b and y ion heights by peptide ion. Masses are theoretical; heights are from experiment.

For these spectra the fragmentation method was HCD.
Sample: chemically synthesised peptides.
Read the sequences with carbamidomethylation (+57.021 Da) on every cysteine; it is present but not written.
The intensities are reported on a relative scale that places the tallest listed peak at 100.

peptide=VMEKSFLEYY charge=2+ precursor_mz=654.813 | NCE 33
1209.5497 = 5 (y9)
1127.5442 = 7 (b9)
1078.5092 = 13 (y8)
964.4808 = 51 (b8)
949.4666 = 6 (y7)
835.4382 = 20 (b7)
722.3542 = 16 (b6)
575.2858 = 10 (b5)
488.2537 = 9 (b4)
482.7440 = 1 (b8 2+)
360.1588 = 10 (b3)
345.1445 = 81 (y2)
231.1162 = 20 (b2)
182.0812 = 100 (y1)

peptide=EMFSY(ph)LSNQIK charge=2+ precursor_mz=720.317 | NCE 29
1179.5446 = 60 (y9)
1032.4762 = 100 (y8)
945.4442 = 57 (y7)
738.2205 = 2 (b5)
702.4145 = 66 (y6)
655.7961 = 3 (y10 2+)
590.2759 = 77 (y9 2+)
589.3304 = 55 (y5)
516.7417 = 24 (y8 2+)
502.2984 = 16 (y4)
495.1908 = 2 (b4)
408.1588 = 6 (b3)
388.2554 = 6 (y3)
261.0904 = 37 (b2)
260.1969 = 17 (y2)
147.1128 = 18 (y1)

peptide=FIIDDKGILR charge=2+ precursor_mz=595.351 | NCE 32
1042.6255 = 5 (y9)
929.5414 = 100 (y8)
816.4574 = 57 (y7)
701.4304 = 24 (y6)
586.4035 = 27 (y5)
521.8164 = 16 (y9 2+)
489.2708 = 1 (b4)
465.2744 = 42 (y8 2+)
458.3085 = 16 (y4)
408.7323 = 11 (y7 2+)
401.2871 = 1 (y3)
374.2438 = 1 (b3)
351.2189 = 9 (y6 2+)
293.7054 = 2 (y5 2+)
288.2030 = 3 (y2)
261.1598 = 34 (b2)
175.1190 = 7 (y1)

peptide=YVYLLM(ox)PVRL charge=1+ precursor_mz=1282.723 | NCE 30
1151.6282 = 20 (b9)
799.4059 = 25 (b6)
652.3705 = 64 (b5)
539.2864 = 69 (b4)
484.3242 = 89 (y4)
426.2024 = 100 (b3)
288.2030 = 17 (y2)
263.1390 = 31 (b2)

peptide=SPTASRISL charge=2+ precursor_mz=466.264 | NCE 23
844.4887 = 5 (y8)
800.4261 = 8 (b8)
747.4359 = 100 (y7)
713.3940 = 17 (b7)
646.3882 = 56 (y6)
600.3100 = 6 (b6)
575.3511 = 54 (y5)
488.3191 = 5 (y4)
422.7480 = 99 (y8 2+)
400.7167 = 21 (b8 2+)
374.2216 = 23 (y7 2+)
357.2007 = 5 (b7 2+)
357.1768 = 5 (b4)
332.2180 = 2 (y3)
300.6586 = 2 (b6 2+)
286.1397 = 11 (b3)
219.1339 = 17 (y2)
185.0921 = 44 (b2)
132.1019 = 9 (y1)

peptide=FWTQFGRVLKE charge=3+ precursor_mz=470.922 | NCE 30
1077.6051 = 4 (y9)
976.5574 = 11 (y8)
848.4988 = 51 (y7)
701.4304 = 41 (y6)
632.3535 = 34 (b10 2+)
539.3062 = 100 (y9 2+)
488.7823 = 13 (y8 2+)
488.3079 = 2 (y4)
424.7531 = 9 (y7 2+)
389.2395 = 4 (y3)
351.2189 = 2 (y6 2+)
334.1550 = 24 (b2)
276.1554 = 23 (y2)
148.0604 = 19 (y1)

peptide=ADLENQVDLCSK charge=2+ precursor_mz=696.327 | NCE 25
1245.5416 = 2 (b11)
1205.5830 = 6 (y10)
1158.5095 = 5 (b10)
1092.4990 = 43 (y9)
998.4789 = 8 (b9)
963.4564 = 100 (y8)
885.3948 = 8 (b8)
849.4135 = 37 (y7)
770.3679 = 17 (b7)
721.3549 = 92 (y6)
671.2995 = 24 (b6)
660.8087 = 5 (y11 2+)
622.2865 = 97 (y5)
603.2952 = 49 (y10 2+)
546.7531 = 7 (y9 2+)
543.2409 = 18 (b5)
507.2596 = 28 (y4)
482.2318 = 6 (y8 2+)
429.1980 = 32 (b4)
425.2104 = 1 (y7 2+)
394.1755 = 48 (y3)
300.1554 = 33 (b3)
234.1448 = 28 (y2)
187.0713 = 8 (b2)
147.1128 = 7 (y1)

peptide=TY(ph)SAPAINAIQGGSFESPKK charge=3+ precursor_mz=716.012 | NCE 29
1362.7012 = 6 (y13)
1177.6212 = 20 (y11)
1064.5371 = 82 (y10)
969.4077 = 36 (b9)
936.4785 = 100 (y9)
901.4758 = 30 (y18 2+)
879.4570 = 18 (y8)
822.4356 = 67 (y7)
784.3277 = 39 (b7)
671.2437 = 57 (b6)
589.3142 = 8 (y11 2+)
532.7722 = 5 (y10 2+)
503.1537 = 16 (b4)
459.2926 = 19 (y4)
432.1166 = 7 (b3)
372.2605 = 7 (y3)
345.0846 = 22 (b2)
147.1128 = 25 (y1)

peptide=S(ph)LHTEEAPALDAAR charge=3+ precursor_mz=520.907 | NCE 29
1016.4084 = 12 (b9)
848.3186 = 64 (b7)
784.4312 = 13 (y8)
777.2815 = 40 (b6)
713.3940 = 63 (y7)
648.2389 = 9 (b5)
616.3413 = 62 (y6)
545.3042 = 81 (y5)
521.7618 = 50 (y10 2+)
473.1893 = 8 (b8 2+)
432.2201 = 70 (y4)
418.1486 = 5 (b3)
392.7192 = 8 (y8 2+)
357.2007 = 100 (y7 2+)
317.1932 = 31 (y3)
273.1557 = 3 (y5 2+)
246.1561 = 5 (y2)
175.1190 = 12 (y1)